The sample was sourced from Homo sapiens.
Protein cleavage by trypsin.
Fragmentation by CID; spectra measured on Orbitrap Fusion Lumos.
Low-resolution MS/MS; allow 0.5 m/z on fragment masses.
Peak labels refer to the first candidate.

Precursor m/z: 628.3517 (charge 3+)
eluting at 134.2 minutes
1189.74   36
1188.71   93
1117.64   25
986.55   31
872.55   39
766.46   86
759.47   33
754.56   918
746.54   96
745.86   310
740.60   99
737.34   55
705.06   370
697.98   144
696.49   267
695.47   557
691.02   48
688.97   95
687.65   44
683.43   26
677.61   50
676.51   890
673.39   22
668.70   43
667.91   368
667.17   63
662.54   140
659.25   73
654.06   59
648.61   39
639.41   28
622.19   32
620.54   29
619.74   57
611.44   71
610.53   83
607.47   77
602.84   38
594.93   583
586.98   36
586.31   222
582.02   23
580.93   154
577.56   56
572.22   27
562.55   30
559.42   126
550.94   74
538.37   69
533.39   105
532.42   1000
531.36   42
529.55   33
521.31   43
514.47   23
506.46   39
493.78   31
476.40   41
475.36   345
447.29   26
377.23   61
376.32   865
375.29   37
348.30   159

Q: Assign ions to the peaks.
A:
  348.30 y4^2
  376.32 y1
  377.23 y1 iso1
  475.36 y2
  476.40 y2 iso1
  493.78 b8^2
  506.46 y7^2
  532.42 y3
  533.39 y3 iso1
  559.42 b9^2
  594.93 b10^2
  610.53 y9-H2O^2
  676.51 b11^2 or y10^2
  695.47 y4
  696.49 y4 iso1
  705.06 b12^2
  754.56 b13^2
  759.47 b6
  766.46 y5
  872.55 b7
  986.55 b8
  1117.64 b9
  1188.71 b10
  1189.74 b10 iso1

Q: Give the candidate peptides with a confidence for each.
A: {"FRLDNLLNMAYGVK[TMT6plex]": "99%"}

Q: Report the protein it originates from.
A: ELAV-like protein 4 (ELAVL4, P26378), residues 249 to 262; number of other genes with the same peptide: 2.

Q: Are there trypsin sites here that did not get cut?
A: No cut occurred after R2, so the count is 1.

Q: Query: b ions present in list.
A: b6, b7, b8, b9, b10, b12 and b13.

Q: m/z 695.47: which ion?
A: The signal at m/z 695.47 corresponds to y4, namely the last 4 residues (YGVK), charge 1+.